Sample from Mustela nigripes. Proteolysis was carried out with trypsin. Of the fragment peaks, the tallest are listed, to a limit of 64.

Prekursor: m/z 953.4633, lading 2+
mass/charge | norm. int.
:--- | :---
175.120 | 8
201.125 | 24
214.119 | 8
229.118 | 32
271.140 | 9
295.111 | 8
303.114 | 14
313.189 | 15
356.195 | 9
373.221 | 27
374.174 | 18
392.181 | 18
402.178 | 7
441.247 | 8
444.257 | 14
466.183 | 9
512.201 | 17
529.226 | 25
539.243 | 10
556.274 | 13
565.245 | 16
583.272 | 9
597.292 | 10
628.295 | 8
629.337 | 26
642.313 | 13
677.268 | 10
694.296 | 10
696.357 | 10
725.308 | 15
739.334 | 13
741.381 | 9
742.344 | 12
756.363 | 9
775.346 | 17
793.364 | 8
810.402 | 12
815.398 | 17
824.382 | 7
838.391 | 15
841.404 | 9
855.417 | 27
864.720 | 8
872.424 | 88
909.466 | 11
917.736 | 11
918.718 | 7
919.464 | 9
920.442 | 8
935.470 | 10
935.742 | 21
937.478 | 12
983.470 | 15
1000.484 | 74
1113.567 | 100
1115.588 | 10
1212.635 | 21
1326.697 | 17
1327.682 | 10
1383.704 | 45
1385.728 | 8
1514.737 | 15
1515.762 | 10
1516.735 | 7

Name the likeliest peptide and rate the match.
EVYMGNVLQGGEGQAPTR 99%

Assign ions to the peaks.
- y1, 175.120
- y3, 373.221
- y4, 444.257
- y6, 629.337
- y8, 815.398
- y9, 872.424
- y10, 1000.484
- y11, 1113.567
- y12, 1212.635
- y14, 1383.704
- y15, 1514.737
- b2, 229.118
- b3, 392.181
- b6, 694.296
- b7, 793.364
- y3-NH3, 356.195
- b3-H2O, 374.174
- b6-NH3, 677.268
- b7-H2O, 775.346
- a2, 201.125
- int. NV, 214.119
- int. GNV, 271.140
- int. YM, 295.111
- int. MGN, 303.114
- int. MGNV, 402.178

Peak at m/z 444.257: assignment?
mz=444.257; ion=y4; description=the last 4 residues (APTR), charge 1+

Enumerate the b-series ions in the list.
b2, b3, b6 and b7.

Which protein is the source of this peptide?
Acetyl-CoA acetyltransferase, mitochondrial (ACAT1, A0A8U0S1T7, Mustela putorius), residues 88 to 105 (other genes whose proteins hold it: 1).

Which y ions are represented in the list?
y1, y3, y4, y6, y8, y9, y10, y11, y12, y14 and y15.